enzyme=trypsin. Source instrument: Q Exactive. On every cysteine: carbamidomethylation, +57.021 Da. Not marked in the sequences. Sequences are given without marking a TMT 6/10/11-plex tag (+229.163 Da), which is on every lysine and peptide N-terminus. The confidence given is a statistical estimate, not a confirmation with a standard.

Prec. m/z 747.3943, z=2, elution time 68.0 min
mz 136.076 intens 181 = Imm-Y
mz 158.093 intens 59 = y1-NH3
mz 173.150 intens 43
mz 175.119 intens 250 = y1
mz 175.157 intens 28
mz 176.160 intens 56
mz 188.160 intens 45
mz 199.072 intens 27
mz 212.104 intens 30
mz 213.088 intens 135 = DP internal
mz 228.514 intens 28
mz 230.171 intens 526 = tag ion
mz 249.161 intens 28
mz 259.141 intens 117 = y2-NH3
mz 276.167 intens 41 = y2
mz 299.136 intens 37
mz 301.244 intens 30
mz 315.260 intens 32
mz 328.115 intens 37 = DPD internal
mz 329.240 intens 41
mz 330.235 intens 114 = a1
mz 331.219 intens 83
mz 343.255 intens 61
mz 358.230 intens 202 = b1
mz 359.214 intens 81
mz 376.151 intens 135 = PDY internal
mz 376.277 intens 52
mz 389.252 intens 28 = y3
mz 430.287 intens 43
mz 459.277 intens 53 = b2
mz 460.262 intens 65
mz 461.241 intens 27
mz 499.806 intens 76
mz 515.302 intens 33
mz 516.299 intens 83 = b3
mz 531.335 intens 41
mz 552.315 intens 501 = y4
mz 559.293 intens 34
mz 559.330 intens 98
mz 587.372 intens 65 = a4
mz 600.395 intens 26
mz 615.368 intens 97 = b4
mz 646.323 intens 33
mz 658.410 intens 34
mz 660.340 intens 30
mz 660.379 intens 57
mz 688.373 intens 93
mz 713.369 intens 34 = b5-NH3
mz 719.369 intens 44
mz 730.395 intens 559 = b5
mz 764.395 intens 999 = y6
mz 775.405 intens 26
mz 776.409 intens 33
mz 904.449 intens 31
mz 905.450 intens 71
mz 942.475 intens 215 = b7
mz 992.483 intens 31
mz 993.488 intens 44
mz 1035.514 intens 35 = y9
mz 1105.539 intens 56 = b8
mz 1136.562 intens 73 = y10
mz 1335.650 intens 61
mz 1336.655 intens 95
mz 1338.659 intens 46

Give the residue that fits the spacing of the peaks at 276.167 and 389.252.
Peak-to-peak difference 113.085; matches leucine or isoleucine (L/I), residue mass 113.084.

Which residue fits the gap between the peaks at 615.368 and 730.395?
Gap of 115.027 observed, consistent with residue mass 115.027 for aspartate (D).

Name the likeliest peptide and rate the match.
- QTGVDPDYITR, 99%

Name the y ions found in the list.
y1, y2, y3, y4, y6, y9 and y10.

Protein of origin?
Small ribosomal subunit protein uS5m (MRPS5, P33759), residues 132 to 142.